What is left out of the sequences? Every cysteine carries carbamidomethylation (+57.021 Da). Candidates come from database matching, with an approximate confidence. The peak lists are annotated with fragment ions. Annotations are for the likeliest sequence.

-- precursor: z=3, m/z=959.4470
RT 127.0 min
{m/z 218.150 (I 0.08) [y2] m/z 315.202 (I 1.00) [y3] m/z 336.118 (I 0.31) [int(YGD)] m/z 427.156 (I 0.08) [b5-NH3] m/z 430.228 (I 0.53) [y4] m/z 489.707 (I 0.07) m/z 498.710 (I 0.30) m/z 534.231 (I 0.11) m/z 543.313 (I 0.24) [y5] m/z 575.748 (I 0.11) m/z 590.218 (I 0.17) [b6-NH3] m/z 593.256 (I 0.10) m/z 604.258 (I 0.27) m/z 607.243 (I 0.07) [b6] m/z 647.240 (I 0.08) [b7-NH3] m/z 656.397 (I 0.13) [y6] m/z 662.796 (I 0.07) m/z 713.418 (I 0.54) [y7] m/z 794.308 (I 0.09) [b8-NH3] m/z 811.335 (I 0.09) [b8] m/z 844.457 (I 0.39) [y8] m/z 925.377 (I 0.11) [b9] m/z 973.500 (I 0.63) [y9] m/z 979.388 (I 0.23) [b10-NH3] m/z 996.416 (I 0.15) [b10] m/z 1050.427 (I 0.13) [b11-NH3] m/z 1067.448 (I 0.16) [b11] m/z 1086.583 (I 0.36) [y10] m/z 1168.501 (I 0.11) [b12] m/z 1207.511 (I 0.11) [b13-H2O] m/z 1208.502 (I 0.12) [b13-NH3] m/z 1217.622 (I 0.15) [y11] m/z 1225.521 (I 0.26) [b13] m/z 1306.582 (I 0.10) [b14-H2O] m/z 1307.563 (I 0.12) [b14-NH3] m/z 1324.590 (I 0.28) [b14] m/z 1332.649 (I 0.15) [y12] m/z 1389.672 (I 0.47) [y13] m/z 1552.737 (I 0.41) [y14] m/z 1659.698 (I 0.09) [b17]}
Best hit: QGSGNYGFNAATGVYGDMIEMGILDPAK
Match confidence: 0.99
Error: +1.2 ppm
Share of listed intensity explained: 88%
Bonds covered: 20 of 27
Protein match: Chaperonin GroEL (groEL, P30718)
Position in protein: 471-498
Observed mass: 2875.319 Da
Residues the ladder does not order: Q1-Y6, G7-F8, A27-K28

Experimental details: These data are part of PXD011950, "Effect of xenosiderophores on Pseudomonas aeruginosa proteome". Taxonomy: Pseudomonas aeruginosa PAO1. Sample conditions: strain: PAO1; material: cell lysate; medium: iron-starvation medium. Protease for the digest: trypsin. For these measurements the instrument was Q Exactive.